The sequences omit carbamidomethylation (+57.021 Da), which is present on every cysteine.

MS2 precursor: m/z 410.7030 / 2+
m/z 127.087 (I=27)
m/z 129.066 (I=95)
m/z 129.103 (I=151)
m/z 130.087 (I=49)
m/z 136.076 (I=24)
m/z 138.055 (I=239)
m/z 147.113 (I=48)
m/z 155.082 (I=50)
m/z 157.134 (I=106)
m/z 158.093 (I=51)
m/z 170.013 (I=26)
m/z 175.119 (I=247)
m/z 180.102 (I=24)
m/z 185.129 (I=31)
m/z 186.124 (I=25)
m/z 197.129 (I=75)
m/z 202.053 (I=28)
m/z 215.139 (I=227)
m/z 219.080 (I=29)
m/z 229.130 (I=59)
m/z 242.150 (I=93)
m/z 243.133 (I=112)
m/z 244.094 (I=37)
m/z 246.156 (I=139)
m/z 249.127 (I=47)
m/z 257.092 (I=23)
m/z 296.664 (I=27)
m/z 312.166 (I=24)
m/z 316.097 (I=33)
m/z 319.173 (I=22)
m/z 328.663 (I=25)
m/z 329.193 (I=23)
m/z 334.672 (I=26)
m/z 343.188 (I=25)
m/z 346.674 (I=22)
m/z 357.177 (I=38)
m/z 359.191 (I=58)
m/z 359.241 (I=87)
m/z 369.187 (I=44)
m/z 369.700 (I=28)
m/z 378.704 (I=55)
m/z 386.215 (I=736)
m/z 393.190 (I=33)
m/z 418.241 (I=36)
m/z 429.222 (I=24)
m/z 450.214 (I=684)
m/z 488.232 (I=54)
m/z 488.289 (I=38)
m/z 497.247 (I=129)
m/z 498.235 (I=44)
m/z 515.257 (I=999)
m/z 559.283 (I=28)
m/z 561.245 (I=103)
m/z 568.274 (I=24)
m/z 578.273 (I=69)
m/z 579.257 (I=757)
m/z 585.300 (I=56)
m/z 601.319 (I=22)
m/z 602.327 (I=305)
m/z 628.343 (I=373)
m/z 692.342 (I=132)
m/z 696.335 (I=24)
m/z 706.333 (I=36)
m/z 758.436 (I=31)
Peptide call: GALEGM(ox)AR
Probability correct: 99%
PTMs: oxidation on M6; Calculated mass: 819.3909 Da; Mass error: +0.7 ppm; Matched intensity: 63%; Protein: ATP synthase subunit c (atpE, Q2RFX4); Organism: Moorella thermoacetica
Explained peaks:
| m/z | ion |
|---|---|
| 129.066 | b2 |
| 158.093 | y1-NH3 |
| 175.119 | y1 |
| 229.130 | y2-NH3 |
| 242.150 | b3 |
| 246.156 | y2 |
| 329.193 | y3-CH4SO |
| 346.674 | y6++ |
| 378.704 | precursor-CH4SO++ |
| 386.215 | y4-CH4SO |
| 393.190 | y3 |
| 450.214 | y4 |
| 515.257 | y5-CH4SO |
| 561.245 | y5-H2O |
| 579.257 | y5 |
| 628.343 | y6-CH4SO |
| 692.342 | y6 |

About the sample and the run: Derived from Moorella thermoacetica ATCC 39073. Protease for the digest: trypsin. Run on Orbitrap Fusion Lumos, fragmented with HCD.